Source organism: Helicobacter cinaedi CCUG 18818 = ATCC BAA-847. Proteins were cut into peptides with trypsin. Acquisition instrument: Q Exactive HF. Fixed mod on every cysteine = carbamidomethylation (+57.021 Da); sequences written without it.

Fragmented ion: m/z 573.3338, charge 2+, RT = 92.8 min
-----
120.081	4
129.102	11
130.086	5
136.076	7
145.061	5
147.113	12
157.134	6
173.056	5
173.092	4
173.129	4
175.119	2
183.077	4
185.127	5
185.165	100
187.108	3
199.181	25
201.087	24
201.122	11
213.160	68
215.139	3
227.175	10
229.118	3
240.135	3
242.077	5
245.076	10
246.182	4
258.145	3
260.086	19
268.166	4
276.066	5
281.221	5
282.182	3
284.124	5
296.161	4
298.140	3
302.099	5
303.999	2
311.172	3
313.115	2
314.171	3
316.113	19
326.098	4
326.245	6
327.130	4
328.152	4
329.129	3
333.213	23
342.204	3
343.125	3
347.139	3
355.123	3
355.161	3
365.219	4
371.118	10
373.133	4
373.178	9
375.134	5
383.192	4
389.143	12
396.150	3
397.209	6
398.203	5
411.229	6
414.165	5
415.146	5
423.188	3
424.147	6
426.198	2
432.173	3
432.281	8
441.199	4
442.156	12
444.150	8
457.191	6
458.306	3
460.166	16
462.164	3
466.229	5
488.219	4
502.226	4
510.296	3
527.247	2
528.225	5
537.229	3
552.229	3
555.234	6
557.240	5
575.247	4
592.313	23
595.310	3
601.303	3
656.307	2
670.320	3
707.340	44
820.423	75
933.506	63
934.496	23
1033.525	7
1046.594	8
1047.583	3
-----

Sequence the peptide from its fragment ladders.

For the precursor at m/z 573.3338 in charge state 2+, the neutral mass is 1144.653 Da.

For the y series, read from the C-terminus and start from water plus a proton (19.018):
y1 147.113: +128.095 = K
y2 246.182: +99.069 = V
y3 333.213: +87.031 = S
y4 432.281: +99.068 = V
y5 592.313: +160.032 = C(+57.02)
y6 707.340: +115.027 = D
y7 820.423: +113.083 = L/I
y8 933.506: +113.083 = L/I
y9 1046.594: +113.088 = L/I
Remaining mass between the last y ion and MH+: 99.07 = V

The b ladder begins at 1.007 (a proton) and is read from the N-terminus:
b2 213.160: +212.153 = a gap that could be L/I + V
b3 326.245: +113.085 = L/I

Matched peptide: VLILDCVSVK. Calculated mass: 1144.653 Da. The mass differences alone cannot distinguish L from I.

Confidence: 0.99
Fragment annotation: y1 = 147.113, y2 = 246.182, y3 = 333.213, y4 = 432.281, y5 = 592.313, y6 = 707.340, y7 = 820.423, y8 = 933.506, y9 = 1046.594, b2 = 213.160, b3 = 326.245, y1-H2O = 129.102, y1-NH3 = 130.086, a2 = 185.165, int(VS) = 187.108, int(LI-CO) = 199.181, int(LD-CO) = 201.122, int(LI) = 227.175, int(LD) = 229.118, int(DC) = 276.066, int(CVS-H2O) = 329.129, int(ILD) = 342.204, int(CVS) = 347.139, int(DCV) = 375.134, int(DCVS) = 462.164, int(LDCV) = 488.219